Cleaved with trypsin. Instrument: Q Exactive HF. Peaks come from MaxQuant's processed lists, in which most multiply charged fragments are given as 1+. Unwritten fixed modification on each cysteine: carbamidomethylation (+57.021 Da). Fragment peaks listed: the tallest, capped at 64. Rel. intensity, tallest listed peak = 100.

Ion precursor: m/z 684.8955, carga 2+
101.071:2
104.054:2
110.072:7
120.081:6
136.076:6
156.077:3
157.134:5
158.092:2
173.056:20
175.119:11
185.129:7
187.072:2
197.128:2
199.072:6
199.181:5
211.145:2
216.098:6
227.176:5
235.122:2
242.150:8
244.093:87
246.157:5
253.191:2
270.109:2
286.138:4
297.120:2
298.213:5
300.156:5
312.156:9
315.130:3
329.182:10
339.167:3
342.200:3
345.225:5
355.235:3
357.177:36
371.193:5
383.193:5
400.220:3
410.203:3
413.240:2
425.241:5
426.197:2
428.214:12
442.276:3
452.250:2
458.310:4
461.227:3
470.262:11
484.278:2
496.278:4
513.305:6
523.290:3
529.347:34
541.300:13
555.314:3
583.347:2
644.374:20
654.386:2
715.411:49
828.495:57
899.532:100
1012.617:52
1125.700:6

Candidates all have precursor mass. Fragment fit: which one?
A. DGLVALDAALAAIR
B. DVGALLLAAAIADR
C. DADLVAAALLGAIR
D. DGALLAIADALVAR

Select D (DGALLAIADALVAR). How many b and y ions does each candidate match? 3 for A, 1 for B, 3 for C and 17 for D.

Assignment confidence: very high, 99%
Fragment assignments: [(899.532, "y9"), (244.093, "b3"), (828.495, "y8"), (1012.617, "y10"), (715.411, "y7"), (357.177, "b4"), (529.347, "y5"), (173.056, "b2"), (644.374, "y6"), (541.300, "b6"), (175.119, "y1"), (470.262, "b5"), (329.182, "a4"), (242.150, "internal GAL"), (185.129, "internal AL"), (216.098, "a3"), (513.305, "a6"), (1125.700, "y11"), (345.225, "y3"), (298.213, "internal ALL"), (227.176, "internal LL"), (157.134, "internal AL-CO"), (371.193, "internal AIAD"), (199.181, "internal LL-CO"), (300.156, "internal IAD"), (246.157, "y2"), (458.310, "y4"), (339.167, "b4-H2O"), (355.235, "internal GALL"), (523.290, "b6-H2O"), (654.386, "b7"), (452.250, "b5-H2O"), (187.072, "internal AD"), (158.092, "y1-NH3")]